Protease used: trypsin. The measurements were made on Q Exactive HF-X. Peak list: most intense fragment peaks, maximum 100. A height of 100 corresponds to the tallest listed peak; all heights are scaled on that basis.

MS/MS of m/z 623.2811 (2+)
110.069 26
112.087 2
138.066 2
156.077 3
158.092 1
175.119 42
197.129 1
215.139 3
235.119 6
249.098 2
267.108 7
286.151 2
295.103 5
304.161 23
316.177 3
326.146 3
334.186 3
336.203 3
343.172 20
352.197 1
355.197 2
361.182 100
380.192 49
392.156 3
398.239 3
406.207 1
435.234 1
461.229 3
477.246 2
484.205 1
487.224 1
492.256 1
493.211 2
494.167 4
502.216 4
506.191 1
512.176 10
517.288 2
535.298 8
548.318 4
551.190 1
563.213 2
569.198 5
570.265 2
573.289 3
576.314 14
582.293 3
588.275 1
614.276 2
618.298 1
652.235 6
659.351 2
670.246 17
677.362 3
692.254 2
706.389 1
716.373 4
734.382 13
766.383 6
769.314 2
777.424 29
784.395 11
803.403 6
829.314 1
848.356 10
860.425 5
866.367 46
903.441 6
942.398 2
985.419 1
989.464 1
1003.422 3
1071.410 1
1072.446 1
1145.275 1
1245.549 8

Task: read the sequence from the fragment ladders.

In neutral form, the 2+ precursor at m/z 623.2811 has a mass of 1244.548 Da.

The y series goes from the C-terminus, and its starting value is water plus a proton (19.018):
y1 175.119: +156.101 = R
y2 304.161: +129.042 = E
y3 361.182: +57.021 = G
y4 512.176: +150.994 = C(+47.98)
y5 569.198: +57.022 = G
y6 670.246: +101.048 = T
y7 769.314: +99.068 = V
y8 866.367: +97.053 = P
y9 1003.422: +137.055 = H
MH+ exceeds the last y ion by 242.13, corresponding to a mass that would fit E + L/I, or K + N

We read the b series from the N-terminus, starting from a proton (1.007):
b ion 380.192: +379.185 = a gap, not read here
b ion 477.246: +97.054 = P
b ion 576.314: +99.068 = V
b ion 677.362: +101.048 = T
b ion 734.382: +57.020 = G
b ion 942.398: +208.016 = a gap, not read here
From the last b ion to the whole peptide (MH+ - H2O): 285.15 = a mass that would fit E + R, or V + W

What the steps support is [gap 242.13]HPVTGC(+47.98)GER; they leave the rest open.

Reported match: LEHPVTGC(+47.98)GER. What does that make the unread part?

LE weighs 242.127, for the gap of 242.13.
Total: 1244.546 Da calculated, 1244.548 Da from the precursor.

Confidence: strong
Peak identities: immonium H at 110.069 | immonium R-NH3 at 112.087 | y1-NH3 at 158.092 | y1 at 175.119 | int PV at 197.129 | a2 at 215.139 | int HP at 235.119 | int EH-H2O at 249.098 | int EH at 267.108 | y2-H2O at 286.151 | y2 at 304.161 | int HPV at 334.186 | y3-H2O at 343.172 | a3 at 352.197 | int PVTG at 355.197 | y3 at 361.182 | b3 at 380.192 | int HPVT at 435.234 | b4 at 477.246 | y9-H2O++ at 493.211 | y4-H2O at 494.167 | y9++ at 502.216 | int PVTGC(+47.98) at 506.191 | y4 at 512.176 | a5 at 548.318 | y5-H2O at 551.190 | int PVTGC(+47.98)G at 563.213 | y5 at 569.198 | b5 at 576.314 | p-H2O++ at 614.276 | y6-H2O at 652.235 | b6-H2O at 659.351 | y6 at 670.246 | b6 at 677.362 | a7 at 706.389 | b7-H2O at 716.373 | b7 at 734.382 | y7 at 769.314 | y8-H2O at 848.356 | y8 at 866.367 | b9 at 942.398 | y9-H2O at 985.419 | y9 at 1003.422 | p at 1245.549